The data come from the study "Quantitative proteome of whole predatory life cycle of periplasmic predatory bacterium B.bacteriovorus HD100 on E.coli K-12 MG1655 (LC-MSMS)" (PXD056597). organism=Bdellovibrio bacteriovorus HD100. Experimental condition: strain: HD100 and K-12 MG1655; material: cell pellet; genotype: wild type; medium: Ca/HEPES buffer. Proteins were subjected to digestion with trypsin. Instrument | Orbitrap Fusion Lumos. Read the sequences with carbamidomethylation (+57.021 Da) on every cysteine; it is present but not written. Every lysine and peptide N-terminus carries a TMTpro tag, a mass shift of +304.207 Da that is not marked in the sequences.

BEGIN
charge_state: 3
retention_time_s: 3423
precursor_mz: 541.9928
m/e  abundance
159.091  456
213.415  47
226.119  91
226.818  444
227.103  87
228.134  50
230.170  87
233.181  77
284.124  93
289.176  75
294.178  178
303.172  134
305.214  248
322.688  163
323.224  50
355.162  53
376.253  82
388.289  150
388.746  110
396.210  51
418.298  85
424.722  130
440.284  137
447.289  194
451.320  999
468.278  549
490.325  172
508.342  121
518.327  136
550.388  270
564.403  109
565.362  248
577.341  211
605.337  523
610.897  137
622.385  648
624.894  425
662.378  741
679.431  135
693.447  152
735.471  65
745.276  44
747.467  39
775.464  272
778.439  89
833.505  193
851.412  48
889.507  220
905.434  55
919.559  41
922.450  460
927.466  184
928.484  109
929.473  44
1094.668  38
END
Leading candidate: AAASGLNLGGGK
Probability: 99%
Modifications: only the fixed ones; Molecular formula: C58[13C]14H124N16[15N]4O21; Calculated monoisotopic mass: 1622.9601 Da; Cleavages seen: 10 of 11; From protein: Leucine dehydrogenase (Bd2028, Q6MLI1); Location: 75-86; Species: Bdellovibrio bacteriovorus; Observed mass: 1622.957 Da; Residues whose order the peaks leave open: S4-G5
Matched peaks: 451.32 is y1, 662.38 is b5, 622.39 is y4, 775.46 is b6, 305.21 is intact tag, 565.36 is y3, 889.51 is b7, 447.29 is b2, 518.33 is b3, 508.34 is y2, 376.25 is b1, 735.47 is y5, 228.13 is internal LGG, 747.47 is a6